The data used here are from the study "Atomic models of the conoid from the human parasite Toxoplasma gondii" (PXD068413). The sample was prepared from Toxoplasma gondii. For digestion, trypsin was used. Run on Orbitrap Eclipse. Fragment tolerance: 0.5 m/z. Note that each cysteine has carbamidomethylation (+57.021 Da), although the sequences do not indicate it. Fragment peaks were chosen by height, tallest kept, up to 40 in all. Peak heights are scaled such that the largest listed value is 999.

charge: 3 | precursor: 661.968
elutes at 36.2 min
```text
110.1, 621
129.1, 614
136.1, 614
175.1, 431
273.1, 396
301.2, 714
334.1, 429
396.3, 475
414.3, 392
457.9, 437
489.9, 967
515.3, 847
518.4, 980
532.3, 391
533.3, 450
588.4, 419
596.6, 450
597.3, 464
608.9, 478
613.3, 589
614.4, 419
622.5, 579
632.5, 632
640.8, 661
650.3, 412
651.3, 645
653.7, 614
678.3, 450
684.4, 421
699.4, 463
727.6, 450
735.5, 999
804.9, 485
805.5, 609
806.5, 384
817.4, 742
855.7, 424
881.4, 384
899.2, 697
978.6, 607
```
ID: HYLTYGVDGPGYETM(ox)HK (confidence 0.99)
Mods: oxidation on M15; Molecular formula: C89H126N22O28S; Share of listed intensity explained: 38%; Cleavages seen: 8 of 16; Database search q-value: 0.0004; From protein: Uncharacterized protein (TGME49_320030, A0A125YRH1); Measured neutral mass: 1982.882 Da; Order not shown by the fragments: H1-Y2, G6-D8, G11-E13, T14-K17
Annotation: b6 or y13 2+ (735.5); y9 2+ (518.4); y8 2+ (489.9); b4 (515.3); b2 (301.2); H immonium (110.1); Y immonium (136.1); y8 (978.6); b5 (678.3); a2 (273.1); b3 (414.3); y4 (532.3); y7 (881.4)